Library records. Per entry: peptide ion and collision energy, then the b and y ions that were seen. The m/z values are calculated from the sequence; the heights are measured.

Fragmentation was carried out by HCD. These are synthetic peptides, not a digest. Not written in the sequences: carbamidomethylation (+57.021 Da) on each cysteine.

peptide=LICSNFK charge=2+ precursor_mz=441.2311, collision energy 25
655.287(100.0) (y5+)
768.371(16.0) (y6+)
227.175(14.0) (b2+)
495.256(8.0) (y4+)
384.689(7.0) (y6++)
328.147(3.0) (y5++)
294.181(2.0) (y2+)
408.224(2.0) (y3+)
387.206(1.0) (b3+)

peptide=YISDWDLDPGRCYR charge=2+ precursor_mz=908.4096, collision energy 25
808.388(100.0) (y6+)
1008.431(41.0) (b8+)
669.306(20.0) (y10++)
518.753(8.0) (y8++)
780.320(7.0) (b6+)
665.293(4.0) (b5+)
1036.499(4.0) (y8+)
893.404(3.0) (b7+)
175.119(2.0) (y1+)
277.155(2.0) (b2+)
479.214(2.0) (b4+)
923.415(1.0) (y7+)

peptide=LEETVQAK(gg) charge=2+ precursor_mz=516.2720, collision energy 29
789.410(100.0) (y6+)
243.134(73.0) (b2+)
332.193(69.0) (y2+)
261.156(57.0) (y1+)
918.453(25.0) (y7+)
460.251(24.0) (y3+)
660.367(19.0) (y5+)
559.320(14.0) (y4+)
473.224(13.0) (b4+)
771.388(13.0) (b7+)
372.177(8.0) (b3+)

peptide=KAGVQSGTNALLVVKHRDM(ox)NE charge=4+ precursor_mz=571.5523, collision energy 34
628.824(100.0) (y10++)
572.282(51.0) (y9++)
685.366(51.0) (y11++)
817.326(41.0) (y6+)
356.229(36.0) (b4+)
720.885(35.0) (y12++)
522.748(29.0) (y8++)
777.906(26.0) (y13++)
571.320(22.0) (b6+)
945.421(22.0) (y7+)
484.288(21.0) (b5+)
628.341(21.0) (b7+)
914.469(17.0) (b10+)
1044.489(17.0) (y8+)
457.738(16.0) (b10++)
473.214(15.0) (y7++)
843.432(15.0) (b9+)
729.389(13.0) (b8+)
900.457(13.0) (y16++)
242.648(12.0) (b5++)
680.267(12.0) (y5+)
148.060(11.0) (y1+)
828.430(8.0) (y14++)
1143.557(8.0) (y9+)
856.941(7.0) (y15++)
200.139(6.0) (b2+)
409.139(5.0) (y3+)
286.164(4.0) (b6++)
365.198(4.0) (b8++)
257.161(3.0) (b3+)
457.247(3.0) (y11+++)
676.349(3.0) (y18+++)
1256.642(3.0) (y10+)
262.103(2.0) (y2+)
273.113(2.0) (y6+++)
422.220(2.0) (b9++)
314.674(1.0) (b7++)

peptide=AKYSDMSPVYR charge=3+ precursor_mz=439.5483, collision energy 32
534.303(100.0) (y4+)
267.655(41.0) (y4++)
437.251(33.0) (y3+)
338.182(27.0) (y2+)
175.119(21.0) (y1+)
565.262(16.0) (b5+)
621.336(15.0) (y5+)
200.139(8.0) (b2+)
696.302(7.0) (b6+)
363.203(3.0) (b3+)
752.376(2.0) (y6+)
783.334(1.0) (b7+)

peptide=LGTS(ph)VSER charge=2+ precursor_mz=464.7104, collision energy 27
815.329(100.0) (y7+)
391.194(93.0) (y3+)
175.119(76.0) (y1+)
379.658(58.0) (y6++)
171.113(50.0) (b2+)
490.262(45.0) (y4+)
657.260(31.0) (y5+)
408.168(19.0) (y7++)
272.160(13.0) (b3+)
304.162(7.0) (y2+)

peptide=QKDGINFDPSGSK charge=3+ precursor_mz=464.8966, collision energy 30
475.251(100.0) (y5+)
590.278(18.0) (y6+)
238.129(16.0) (y5++)
378.198(15.0) (y4+)
737.346(14.0) (y7+)
291.166(9.0) (y3+)
851.389(6.0) (y8+)
147.113(4.0) (y1+)
656.336(4.0) (b6+)
234.145(3.0) (y2+)
429.209(3.0) (b4+)
542.293(2.0) (b5+)
632.812(2.0) (y12++)
372.188(1.0) (b3+)

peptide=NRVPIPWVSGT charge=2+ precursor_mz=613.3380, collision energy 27
580.357(100.0) (b5+)
962.557(47.0) (b8+)
646.320(40.0) (y6+)
863.489(39.0) (b7+)
481.782(20.0) (b8++)
432.248(17.0) (b7++)
339.208(12.0) (b6++)
525.298(9.0) (b9++)
370.220(8.0) (b3+)
1049.589(8.0) (b9+)
264.119(7.0) (y3+)
363.187(6.0) (y4+)
120.066(5.0) (y1+)
177.087(4.0) (y2+)
271.151(3.0) (b2+)
856.456(3.0) (y8+)
677.409(2.0) (b6+)
1106.611(2.0) (b10+)
553.809(1.0) (b10++)
955.525(1.0) (y9+)

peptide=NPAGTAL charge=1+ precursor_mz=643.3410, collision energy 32
212.103(100.0) (b2+)
283.140(58.0) (b3+)
529.298(31.0) (y6+)
340.162(28.0) (b4+)
441.209(27.0) (b5+)
512.246(15.0) (b6+)
203.139(11.0) (y2+)